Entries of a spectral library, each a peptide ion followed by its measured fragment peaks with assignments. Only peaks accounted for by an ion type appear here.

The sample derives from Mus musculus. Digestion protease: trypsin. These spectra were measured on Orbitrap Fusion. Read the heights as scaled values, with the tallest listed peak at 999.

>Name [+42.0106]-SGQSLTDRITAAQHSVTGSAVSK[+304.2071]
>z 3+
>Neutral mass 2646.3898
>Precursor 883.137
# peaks
[110.072,705] [imm(H)]
[169.061,92] [b2-H2O]
[186.087,159] [int. GQ]
[207.088,89] [int. HS-H2O]
[225.099,202] [int. HS]
[384.153,112] [b4-H2O]
[402.164,165] [b4]
[451.321,250] [y1]
[538.354,441] [y2]
[637.422,272] [y3]
[789.388,200] [b15-H2O^2]
[795.491,113] [y5]
[798.395,223] [b15^2]
[852.513,166] [y6]
[926.970,133] [b18^2]
[953.561,229] [y7]
[1172.591,122] [b11]
[1215.635,175] [a12]
[1243.634,480] [b12]
[1343.696,349] [a13]
[1371.690,999] [b13]
Probability: 0.99

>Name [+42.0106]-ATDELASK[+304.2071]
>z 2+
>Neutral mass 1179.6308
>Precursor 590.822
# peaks
[114.055,128] [b1]
[187.108,22] [a2]
[189.087,98] [int. TD-CO]
[197.093,292] [b2-H2O]
[199.072,184] [int. TD-H2O]
[215.103,150] [b2]
[215.140,49] [int. EL-CO]
[217.083,759] [int. TD]
[225.124,14] [int. EL-H2O]
[227.067,14] [int. DE-H2O]
[243.135,36] [int. EL]
[245.078,699] [int. DE]
[305.215,83] [intact tag]
[312.120,854] [b3-H2O]
[328.115,131] [int. TDE-H2O]
[330.131,554] [b3]
[340.150,14] [int. DEL-H2O]
[346.125,748] [int. TDE]
[358.162,47] [int. DEL]
[431.179,52] [a4]
[441.163,322] [b4-H2O]
[451.321,564] [y1]
[459.173,425] [b4]
[459.210,20] [int. TDEL]
[520.343,44] [y2-H2O]
[538.353,999] [y2]
[572.258,31] [b5]
[609.390,835] [y3]
[704.462,25] [y4-H2O]
[722.474,207] [y4]
[833.510,18] [y5-H2O]
[851.515,18] [y5]
Probability: 0.99